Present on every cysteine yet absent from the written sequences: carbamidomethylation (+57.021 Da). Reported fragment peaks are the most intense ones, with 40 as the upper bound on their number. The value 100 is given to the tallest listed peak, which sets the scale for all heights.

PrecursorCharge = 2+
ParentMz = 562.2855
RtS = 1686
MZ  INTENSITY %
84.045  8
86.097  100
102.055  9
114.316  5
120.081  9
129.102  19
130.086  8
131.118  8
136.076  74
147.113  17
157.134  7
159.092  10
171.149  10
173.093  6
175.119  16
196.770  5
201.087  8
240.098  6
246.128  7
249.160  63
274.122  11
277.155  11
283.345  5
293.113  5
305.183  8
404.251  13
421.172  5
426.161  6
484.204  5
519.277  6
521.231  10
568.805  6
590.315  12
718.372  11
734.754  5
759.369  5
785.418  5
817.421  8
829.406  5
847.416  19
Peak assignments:
147.113  y1 +K
305.183  y3 +SA
404.251  y4 +V
519.277  y5 +D
590.315  y6 +A
718.372  y7 +Q
847.416  y8 +E
277.155  b2 +LY
129.102  y1-H2O
130.086  y1-NH3
829.406  y8-H2O
249.160  a2
293.113  internal-YE
421.172  internal-YEQ
84.045  Imm-E-H2O
86.097  Imm-L/I
102.055  Imm-E
136.076  Imm-Y
Sequence: LYEQADVSAK
Assignment confidence: 99%
Other possibilities: none close
Elemental formula: C49H78N12O18 | Theoretical neutral mass: 1122.5557 Da | Error: +0.7 ppm | Matched intensity: 71% | Bonds covered: 7 of 9 | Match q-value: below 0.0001 | Species: Dicentrarchus labrax | Neutral mass: 1122.556 Da

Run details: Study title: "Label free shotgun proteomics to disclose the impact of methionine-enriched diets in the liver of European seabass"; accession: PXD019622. Taxon: Dicentrarchus labrax. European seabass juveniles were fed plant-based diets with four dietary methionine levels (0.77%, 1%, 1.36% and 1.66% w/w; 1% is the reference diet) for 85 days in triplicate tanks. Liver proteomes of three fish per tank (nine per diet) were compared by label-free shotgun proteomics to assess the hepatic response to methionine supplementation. The sample: material: liver; time: 85 days of feeding. Digested with trypsin. The mass spectrometer was Q Exactive.